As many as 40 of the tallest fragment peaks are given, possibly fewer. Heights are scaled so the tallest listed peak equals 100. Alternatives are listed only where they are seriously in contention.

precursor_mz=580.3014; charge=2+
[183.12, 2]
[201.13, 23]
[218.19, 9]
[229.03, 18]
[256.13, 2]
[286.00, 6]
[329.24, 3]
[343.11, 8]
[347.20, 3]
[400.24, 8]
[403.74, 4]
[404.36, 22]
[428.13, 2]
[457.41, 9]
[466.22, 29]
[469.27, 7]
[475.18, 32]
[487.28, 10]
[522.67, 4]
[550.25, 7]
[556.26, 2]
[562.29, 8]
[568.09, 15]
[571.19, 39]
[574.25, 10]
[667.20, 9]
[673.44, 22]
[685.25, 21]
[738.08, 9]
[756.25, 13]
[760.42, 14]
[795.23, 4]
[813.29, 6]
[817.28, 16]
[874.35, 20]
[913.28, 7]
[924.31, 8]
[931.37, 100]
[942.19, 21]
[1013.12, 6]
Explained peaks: y2 +AK (218.19), y3 +E (347.20), y4 +G (404.36), y5 +A (475.18), y6 +V (574.25), y7 +V (673.44), y8 +S (760.42), y9 +G (817.28), y10 +G (874.35), y11 +G (931.37), y11++ (466.22), y12++ +L (522.67), b2 +DL (229.03), b3 +G (286.00), b4 +G (343.11), b6 +GS (487.28), b8 +VV (685.25), b9 +A (756.25), b10 +G (813.29), b11 +E (942.19), y3-H2O (329.24), y6-H2O (556.26), y11-H2O (913.28), b6-H2O (469.27), b7-H2O (568.09), b8-H2O (667.20), b10-H2O (795.23), b11-H2O (924.31), a2 or y2-NH3 (201.13), prec-H2O++ (571.19)
Shortlist:
1. DLGGGSVVAGEAK [99%]
Elemental formula: C48H82N14O19 | Calculated mass: 1158.5881 Da | Share of listed intensity explained: 90% | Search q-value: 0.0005

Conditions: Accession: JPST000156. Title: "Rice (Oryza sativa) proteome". The sample was obtained from Oryza sativa. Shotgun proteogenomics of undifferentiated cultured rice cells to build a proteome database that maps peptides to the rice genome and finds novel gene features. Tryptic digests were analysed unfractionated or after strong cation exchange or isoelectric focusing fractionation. Conditions of this sample: material: undifferentiated cultured cells; extract: tryptic digest; fraction: SCX fraction 1. Protease for the digest: trypsin. The mass spectrometer was LTQ Orbitrap. Fragments were measured at unit resolution, so match them within 0.5 m/z.